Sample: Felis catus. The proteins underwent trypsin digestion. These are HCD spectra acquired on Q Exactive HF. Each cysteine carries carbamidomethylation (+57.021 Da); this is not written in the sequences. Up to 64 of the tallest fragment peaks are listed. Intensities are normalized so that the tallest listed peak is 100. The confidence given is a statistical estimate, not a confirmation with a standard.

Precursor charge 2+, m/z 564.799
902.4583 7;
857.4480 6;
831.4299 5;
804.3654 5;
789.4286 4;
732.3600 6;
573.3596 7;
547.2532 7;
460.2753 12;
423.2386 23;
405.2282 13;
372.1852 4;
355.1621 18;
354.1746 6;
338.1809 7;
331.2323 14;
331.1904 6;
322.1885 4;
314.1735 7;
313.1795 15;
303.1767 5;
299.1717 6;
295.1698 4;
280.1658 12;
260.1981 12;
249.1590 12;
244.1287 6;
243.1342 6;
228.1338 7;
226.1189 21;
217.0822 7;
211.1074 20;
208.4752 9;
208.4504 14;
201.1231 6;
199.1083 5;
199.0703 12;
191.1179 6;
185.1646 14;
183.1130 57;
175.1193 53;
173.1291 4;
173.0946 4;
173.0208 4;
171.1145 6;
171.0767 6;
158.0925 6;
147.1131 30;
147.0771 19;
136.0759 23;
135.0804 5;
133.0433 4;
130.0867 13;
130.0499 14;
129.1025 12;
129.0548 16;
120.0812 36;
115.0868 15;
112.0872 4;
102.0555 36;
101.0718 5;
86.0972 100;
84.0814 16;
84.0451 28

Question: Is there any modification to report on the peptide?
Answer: Yes, namely cyclisation to pyroglutamate on the N-terminus.

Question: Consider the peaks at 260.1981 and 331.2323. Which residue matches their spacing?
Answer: The observed gap, 71.0342, agrees with the residue mass of alanine (A), 71.0371.

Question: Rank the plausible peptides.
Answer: [Gln->pyro-Glu]-QVESELEALK
Confidence in the match: 99%
Next best: nothing close

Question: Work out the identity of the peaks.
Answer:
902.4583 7 ?;
857.4480 6 ?;
831.4299 5 ?;
804.3654 5 ?;
789.4286 4 y7;
732.3600 6 ?;
573.3596 7 y5;
547.2532 7 ?;
460.2753 12 y4;
423.2386 23 ?;
405.2282 13 ?;
372.1852 4 ?;
355.1621 18 ?;
354.1746 6 ?;
338.1809 7 ?;
331.2323 14 y3;
331.1904 6 ?;
322.1885 4 ?;
314.1735 7 ?;
313.1795 15 ?;
303.1767 5 ?;
299.1717 6 ?;
295.1698 4 ?;
280.1658 12 ?;
260.1981 12 y2;
249.1590 12 ?;
244.1287 6 ?;
243.1342 6 ?;
228.1338 7 ?;
226.1189 21 ?;
217.0822 7 ?;
211.1074 20 b2;
208.4752 9 ?;
208.4504 14 ?;
201.1231 6 ?;
199.1083 5 ?;
199.0703 12 ?;
191.1179 6 ?;
185.1646 14 ?;
183.1130 57 a2;
175.1193 53 ?;
173.1291 4 ?;
173.0946 4 ?;
173.0208 4 ?;
171.1145 6 ?;
171.0767 6 ?;
158.0925 6 ?;
147.1131 30 y1;
147.0771 19 ?;
136.0759 23 ?;
135.0804 5 ?;
133.0433 4 ?;
130.0867 13 y1-17;
130.0499 14 ?;
129.1025 12 y1-18;
129.0548 16 ?;
120.0812 36 ?;
115.0868 15 ?;
112.0872 4 ?;
102.0555 36 imm(E);
101.0718 5 imm(Q);
86.0972 100 imm(L/I);
84.0814 16 imm(K-17);
84.0451 28 a1

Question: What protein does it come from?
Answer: non-specific serine/threonine protein kinase (CDC42BPB, A0ABI7X6C2), residues 656 to 665.

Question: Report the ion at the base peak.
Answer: The annotation at m/z 86.0972 is imm(L/I), which stands for the immonium ion of leucine or isoleucine.

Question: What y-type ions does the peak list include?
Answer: y1, y2, y3, y4, y5 and y7.

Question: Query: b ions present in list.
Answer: b2.